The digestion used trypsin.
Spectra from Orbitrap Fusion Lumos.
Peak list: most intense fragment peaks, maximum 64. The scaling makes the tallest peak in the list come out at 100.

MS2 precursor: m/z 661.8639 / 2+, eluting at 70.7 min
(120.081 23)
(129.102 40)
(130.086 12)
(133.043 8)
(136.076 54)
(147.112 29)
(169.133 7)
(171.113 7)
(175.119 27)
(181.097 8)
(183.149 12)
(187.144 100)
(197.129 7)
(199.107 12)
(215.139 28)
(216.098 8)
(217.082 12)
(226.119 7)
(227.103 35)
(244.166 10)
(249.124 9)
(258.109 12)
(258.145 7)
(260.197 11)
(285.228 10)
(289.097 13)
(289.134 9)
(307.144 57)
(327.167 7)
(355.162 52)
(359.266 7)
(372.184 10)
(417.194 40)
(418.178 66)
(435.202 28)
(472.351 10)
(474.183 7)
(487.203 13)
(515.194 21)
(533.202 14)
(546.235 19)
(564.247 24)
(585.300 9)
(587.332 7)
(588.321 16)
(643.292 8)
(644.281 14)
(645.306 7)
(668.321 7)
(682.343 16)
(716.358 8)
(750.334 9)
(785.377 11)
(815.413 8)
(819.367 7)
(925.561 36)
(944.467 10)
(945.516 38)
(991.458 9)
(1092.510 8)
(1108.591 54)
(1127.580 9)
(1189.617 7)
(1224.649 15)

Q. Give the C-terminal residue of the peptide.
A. Lysine (K).

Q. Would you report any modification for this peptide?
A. Nope.

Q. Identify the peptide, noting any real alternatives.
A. TIYSQEELVLK (prob. 99%)

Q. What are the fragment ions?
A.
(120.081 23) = ?
(129.102 40) = y(1)-H2O
(130.086 12) = y(1)-NH3
(133.043 8) = ?
(136.076 54) = imm Y
(147.112 29) = y(1)
(169.133 7) = ?
(171.113 7) = ?
(175.119 27) = ?
(181.097 8) = ?
(183.149 12) = ?
(187.144 100) = a(2)
(197.129 7) = b(2)-H2O
(199.107 12) = ?
(215.139 28) = b(2)
(216.098 8) = ?
(217.082 12) = ?
(226.119 7) = ?
(227.103 35) = ?
(244.166 10) = ?
(249.124 9) = ?
(258.109 12) = ?
(258.145 7) = ?
(260.197 11) = y(2)
(285.228 10) = ?
(289.097 13) = ?
(289.134 9) = ?
(307.144 57) = ?
(327.167 7) = ?
(355.162 52) = ?
(359.266 7) = y(3)
(372.184 10) = ?
(417.194 40) = ?
(418.178 66) = ?
(435.202 28) = ?
(472.351 10) = y(4)
(474.183 7) = int. SQEE
(487.203 13) = ?
(515.194 21) = ?
(533.202 14) = ?
(546.235 19) = ?
(564.247 24) = ?
(585.300 9) = ?
(587.332 7) = ?
(588.321 16) = ?
(643.292 8) = ?
(644.281 14) = ?
(645.306 7) = ?
(668.321 7) = ?
(682.343 16) = ?
(716.358 8) = ?
(750.334 9) = ?
(785.377 11) = ?
(815.413 8) = ?
(819.367 7) = ?
(925.561 36) = ?
(944.467 10) = ?
(945.516 38) = y(8)
(991.458 9) = ?
(1092.510 8) = ?
(1108.591 54) = y(9)
(1127.580 9) = ?
(1189.617 7) = ?
(1224.649 15) = ?